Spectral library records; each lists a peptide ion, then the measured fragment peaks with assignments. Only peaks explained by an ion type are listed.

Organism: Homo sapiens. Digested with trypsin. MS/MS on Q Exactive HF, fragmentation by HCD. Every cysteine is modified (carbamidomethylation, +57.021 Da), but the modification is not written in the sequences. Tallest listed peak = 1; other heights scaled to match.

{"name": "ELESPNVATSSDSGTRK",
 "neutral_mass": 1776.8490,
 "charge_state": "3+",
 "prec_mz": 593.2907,
 "msms": {"1108.566": [0.280, "y11"],"1009.491": [1.000, "y10"],"938.454": [0.785, "y9"],"837.403": [0.534, "y8"],"750.368": [0.241, "y7"],"703.852": [0.279, "y14 2+"],"663.337": [0.155, "y6"],"660.331": [0.821, "y13 2+"],"651.825": [0.169, "y13-NH3 2+"],"548.315": [0.429, "y5"],"505.250": [0.144, "y10 2+"],"469.730": [0.074, "y9 2+"],"461.283": [0.070, "y4"],"382.210": [0.152, "internal PNVA"],"354.166": [0.166, "b3-H2O"],"311.171": [0.438, "internal PNV"],"299.134": [0.070, "internal SPN"],"243.133": [0.219, "b2"],"225.123": [0.378, "b2-H2O"],"217.081": [0.142, "internal ES"],"215.139": [0.899, "a2"],"212.103": [0.717, "internal PN"],"199.071": [0.170, "internal ES-H2O"],"189.086": [0.074, "internal TS"],"185.092": [0.071, "internal SP"],"184.109": [0.069, "internal PN-CO"],"171.076": [0.211, "internal TS-H2O"]}}
Certainty: 99%

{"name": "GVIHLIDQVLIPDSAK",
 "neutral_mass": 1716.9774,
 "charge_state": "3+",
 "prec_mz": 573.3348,
 "msms": {"975.563": [0.155, "b9"],"876.496": [0.355, "b8"],"748.435": [0.124, "b7"],"743.430": [0.242, "y7"],"633.405": [0.139, "b6"],"630.343": [0.257, "y6"],"520.323": [0.197, "b5"],"517.263": [1.000, "y5"],"492.329": [0.042, "a5"],"407.240": [0.123, "b4"],"371.158": [0.108, "internal PDSA"],"305.181": [0.214, "y3"],"300.119": [0.057, "internal PDS"],"259.134": [0.061, "y5 2+"],"251.150": [0.059, "internal IH"],"213.087": [0.048, "internal PD"],"147.112": [0.113, "y1"],"130.086": [0.064, "y1-NH3"],"129.102": [0.245, "a2"]}}
Certainty: 99%